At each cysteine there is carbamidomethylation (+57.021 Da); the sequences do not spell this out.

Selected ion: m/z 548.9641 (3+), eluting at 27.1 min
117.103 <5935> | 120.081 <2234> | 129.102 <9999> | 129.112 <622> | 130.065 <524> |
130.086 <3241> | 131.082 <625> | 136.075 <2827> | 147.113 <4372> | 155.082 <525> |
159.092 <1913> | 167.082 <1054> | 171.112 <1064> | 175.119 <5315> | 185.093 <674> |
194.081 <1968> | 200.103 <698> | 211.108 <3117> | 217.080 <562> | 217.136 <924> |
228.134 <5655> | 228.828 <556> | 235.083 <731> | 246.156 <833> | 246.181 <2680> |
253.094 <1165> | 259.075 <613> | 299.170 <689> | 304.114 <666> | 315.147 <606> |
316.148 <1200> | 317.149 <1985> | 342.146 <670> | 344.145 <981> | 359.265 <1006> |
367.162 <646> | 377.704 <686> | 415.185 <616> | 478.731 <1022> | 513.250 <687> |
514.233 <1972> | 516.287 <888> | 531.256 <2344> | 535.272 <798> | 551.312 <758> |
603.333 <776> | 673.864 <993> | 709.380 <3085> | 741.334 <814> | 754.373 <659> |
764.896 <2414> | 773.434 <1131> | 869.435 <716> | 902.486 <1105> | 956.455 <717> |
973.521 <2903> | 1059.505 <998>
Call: VQASGTKAEAVEDLVK, high
Elemental formula: C70H121N19O26; Calculated mass: 1643.8730 Da; Precursor mass error: -1.5 ppm; Matched intensity: 48%; Bond coverage: 10 of 15; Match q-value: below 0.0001; Taxon: Caulobacter vibrioides; Order not shown by the fragments: V1-Q2, S4-T6, A10-V11, E12-D13
Annotated peaks: 129.102 is y1-18 | 130.086 is y1-17 | 147.113 is y1 | 211.108 is b2-17 | 228.134 is b2 | 246.181 is y2 | 299.170 is b3 | 344.145 is int. VED | 359.265 is y3 | 415.185 is int. AVED | 551.312 is y10^2 | 603.333 is y5 | 673.864 is y13^2 | 709.380 is y14^2 | 764.896 is y15-17^2 | 773.434 is y7 | 902.486 is y8 | 973.521 is y9

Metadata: The sample is from Caulobacter vibrioides. Sample conditions: strain: NA1000 derivative; material: cells; extract: anti-FLAG co-immunoprecipitation after formaldehyde crosslinking. The sample was digested using trypsin. How were the spectra acquired? On Q Exactive Plus, using HCD.